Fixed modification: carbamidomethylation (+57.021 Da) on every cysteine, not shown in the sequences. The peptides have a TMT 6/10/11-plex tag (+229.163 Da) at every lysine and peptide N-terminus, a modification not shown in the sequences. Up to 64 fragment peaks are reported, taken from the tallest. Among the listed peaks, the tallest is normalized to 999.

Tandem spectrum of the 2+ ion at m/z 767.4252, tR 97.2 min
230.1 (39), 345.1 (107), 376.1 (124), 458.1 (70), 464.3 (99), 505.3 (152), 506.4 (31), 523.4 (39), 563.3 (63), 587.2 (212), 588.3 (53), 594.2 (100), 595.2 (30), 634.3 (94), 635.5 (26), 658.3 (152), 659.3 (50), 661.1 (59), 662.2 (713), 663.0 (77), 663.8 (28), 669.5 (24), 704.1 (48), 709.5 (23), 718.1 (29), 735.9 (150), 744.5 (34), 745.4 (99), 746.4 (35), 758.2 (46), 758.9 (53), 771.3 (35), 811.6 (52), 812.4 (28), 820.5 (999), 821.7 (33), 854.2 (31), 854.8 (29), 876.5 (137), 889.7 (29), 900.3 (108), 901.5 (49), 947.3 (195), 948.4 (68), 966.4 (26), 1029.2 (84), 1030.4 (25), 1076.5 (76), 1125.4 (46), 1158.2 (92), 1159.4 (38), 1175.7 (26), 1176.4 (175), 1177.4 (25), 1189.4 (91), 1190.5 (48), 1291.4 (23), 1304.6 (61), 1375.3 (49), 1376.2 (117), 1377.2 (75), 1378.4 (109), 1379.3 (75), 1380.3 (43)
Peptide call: DLEALEEEK
P(correct): 99%
Modified residues: only the fixed ones | Chemical formula: C61[13C]8H114N12[15N]2O24 | Monoisotopic mass: 1532.8339 Da | Precursor error: +1.2 ppm | Matched intensity: 36% | Source protein: Brevican core protein (Bcan, Q61361) | Residues: 456-464 | Precursor neutral mass: 1532.836 Da
Annotation:
* 345.1 = b1
* 376.1 = y1
* 458.1 = b2
* 505.3 = y2
* 506.4 = y2 13C
* 587.2 = b3
* 588.3 = b3 13C
* 634.3 = y3
* 635.5 = y3 13C
* 658.3 = b4
* 659.3 = b4 13C
* 745.4 = y4-H2O
* 771.3 = b5
* 876.5 = y5
* 900.3 = b6
* 947.3 = y6
* 948.4 = y6 13C
* 1029.2 = b7
* 1030.4 = b7 13C
* 1076.5 = y7
* 1158.2 = b8
* 1159.4 = b8 13C
* 1189.4 = y8
* 1190.5 = y8 13C

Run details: Organisms in this study: Homo sapiens and Mus musculus. Experimental condition: material: hippocampus; tmt channels: Ubqln2 knockout and wild type littermates mixed; method: TMT10-plex SPS-MS3, Orbitrap Fusion; fraction: 5. The enzyme used for digestion was trypsin. Fragmentation method: CID. Low-resolution MS/MS; allow 0.5 m/z on fragment masses.